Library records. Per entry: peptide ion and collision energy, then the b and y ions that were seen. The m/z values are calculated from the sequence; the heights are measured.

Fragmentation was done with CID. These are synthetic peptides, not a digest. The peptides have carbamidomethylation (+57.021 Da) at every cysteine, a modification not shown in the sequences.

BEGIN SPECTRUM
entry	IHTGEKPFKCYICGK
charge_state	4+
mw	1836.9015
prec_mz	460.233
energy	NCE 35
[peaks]
  147.113 16 y1
  182.586 2 y3^2+
  204.134 8 y2
  205.113 17 b4^2+
  239.128 15 y4^2+
  251.150 301 b2
  255.141 1 b7^3+
  310.151 2 y7^3+
  320.660 5 y5^2+
  333.682 47 b6^2+
  352.198 47 b3
  359.174 20 y8^3+
  364.165 164 y3
  382.208 14 b7^2+
  391.525 556 y9^3+
  400.675 120 y6^2+
  409.219 13 b4
  434.223 56 y10^3+
  454.561 186 b11^3+
  455.743 46 b8^2+
  464.723 23 y7^2+
  477.237 218 y11^3+
  477.249 218 y4
  492.255 41 b12^3+
  496.244 129 y12^3+
  529.927 1000 y13^3+
  538.257 155 y8^2+
  538.262 155 b5
  545.599 13 b13^3+
  564.606 68 b14^3+
  586.783 795 y9^2+
  599.805 25 b10^2+
  640.312 95 y5
  650.831 24 y10^2+
  666.357 47 b6
  681.337 18 b11^2+
  715.352 21 y11^2+
  763.410 3 b7
  794.387 8 y13^2+
  800.343 60 y6
  817.895 2 b13^2+
  846.405 1 b14^2+
  910.478 3 b8
  928.438 9 y7
  1075.506 1 y8
END SPECTRUM

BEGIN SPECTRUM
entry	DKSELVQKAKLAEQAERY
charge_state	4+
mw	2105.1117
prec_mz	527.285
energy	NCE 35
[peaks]
  166.084 9 b3^2+
  182.081 77 y1
  234.116 8 y3^2+
  244.129 104 b2
  269.635 45 y4^2+
  287.148 10 b5^2+
  310.175 17 b8^3+
  331.161 73 b3
  333.664 39 y5^2+
  333.854 39 b9^3+
  336.682 47 b6^2+
  338.182 182 y2
  369.865 24 y9^3+
  376.552 30 b10^3+
  393.544 12 y10^3+
  398.185 34 y6^2+
  414.247 34 b11^3+
  436.242 157 y11^3+
  437.926 65 b12^3+
  460.204 140 b4
  464.759 40 b8^2+
  467.225 453 y3
  478.928 52 y12^3+
  480.940 117 b13^3+
  490.246 411 y8^2+
  500.277 99 b9^2+
  523.626 2 b14^3+
  538.262 763 y4
  547.305 58 b15^3+
  554.293 74 y9^2+
  564.325 80 b10^2+
  573.288 344 b5
  589.812 459 y10^2+
  590.320 345 b16^3+
  592.660 285 y15^3+
  642.353 234 b17^3+
  653.859 1000 y11^2+
  656.385 101 b12^2+
  664.369 126 y17^3+
  666.321 435 y5
  672.356 222 b6
  717.889 488 y12^2+
  720.906 126 b13^2+
  767.423 187 y13^2+
  795.363 149 y6
  800.415 74 b7
  820.454 9 b15^2+
  823.965 90 y14^2+
  866.400 88 y7
  888.486 19 y15^2+
  928.510 11 b8
  979.484 71 y8
  999.547 14 b9
  1107.579 11 y9
  1178.616 12 y10
END SPECTRUM

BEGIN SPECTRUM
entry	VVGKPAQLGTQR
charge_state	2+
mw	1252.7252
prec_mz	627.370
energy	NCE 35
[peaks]
  175.119 1 y1
  199.144 10 b2
  256.166 8 b3
  303.178 5 y2
  351.698 1 y6^2+
  384.261 30 b4
  387.217 1 y7^2+
  397.250 3 b8^2+
  404.225 9 y3
  425.761 1 b9^2+
  435.743 53 y8^2+
  461.247 47 y4
  476.285 3 b10^2+
  481.313 11 b5
  499.791 40 y9^2+
  528.301 197 y10^2+
  540.314 2 b11^2+
  552.350 9 b6
  574.331 51 y5
  680.409 9 b7
  702.389 26 y6
  773.426 28 y7
  793.493 16 b8
  850.515 5 b9
  870.479 1000 y8
  951.562 2 b10
  998.574 4 y9
  1055.596 58 y10
  1079.621 6 b11
  1154.664 1 y11
END SPECTRUM

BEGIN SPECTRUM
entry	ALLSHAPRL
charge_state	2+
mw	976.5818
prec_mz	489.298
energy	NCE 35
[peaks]
  185.128 172 b2
  288.203 15 y2
  297.174 296 b6^2+
  297.180 296 y5^2+
  298.213 75 b3
  340.696 496 y6^2+
  345.700 9 b7^2+
  385.245 538 b4
  385.256 538 y3
  397.238 1000 y7^2+
  423.751 161 b8^2+
  453.780 163 y8^2+
  456.293 633 y4
  522.303 136 b5
  593.341 718 b6
  593.352 718 y5
  680.384 568 y6
  690.393 8 b7
  793.468 204 y7
  846.494 11 b8
  906.552 1 y8
END SPECTRUM

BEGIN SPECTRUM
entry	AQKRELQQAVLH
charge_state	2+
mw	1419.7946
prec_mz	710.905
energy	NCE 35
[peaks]
  269.161 251 y2
  328.198 4 b3
  368.229 35 y3
  427.746 14 b7^2+
  439.266 47 y4
  469.259 4 y8^2+
  484.299 68 b4
  491.775 30 b8^2+
  527.294 106 b9^2+
  567.325 97 y5
  576.828 362 b10^2+
  611.357 109 y10^2+
  613.342 40 b5
  633.370 672 b11^2+
  675.386 25 y11^2+
  695.383 61 y6
  726.426 57 b6
  808.468 32 y7
  854.484 141 b7
  937.510 50 y8
  982.543 121 b8
  1053.580 146 b9
  1093.611 31 y9
  1152.648 786 b10
  1221.706 9 y10
  1265.732 1000 b11
END SPECTRUM

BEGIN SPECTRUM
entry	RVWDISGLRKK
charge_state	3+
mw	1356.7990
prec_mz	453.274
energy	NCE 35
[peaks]
  147.113 34 y1
  216.158 1 y3^2+
  221.632 3 b3^2+
  256.177 24 b2
  272.700 8 y4^2+
  275.208 9 y2
  279.145 7 b4^2+
  301.211 37 y5^2+
  335.687 108 b5^2+
  344.727 163 y6^2+
  379.203 54 b6^2+
  401.269 702 y7^2+
  431.309 28 y3
  464.256 1 b8^2+
  542.307 70 b9^2+
  544.393 26 y4
  551.822 40 y9^2+
  557.283 1000 b4
  601.356 165 y10^2+
  601.414 165 y5
  606.354 374 b10^2+
  670.367 177 b5
  688.446 176 y6
  757.399 16 b6
  801.531 5 y7
  814.421 7 b7
  916.557 3 y8
  927.505 2 b8
END SPECTRUM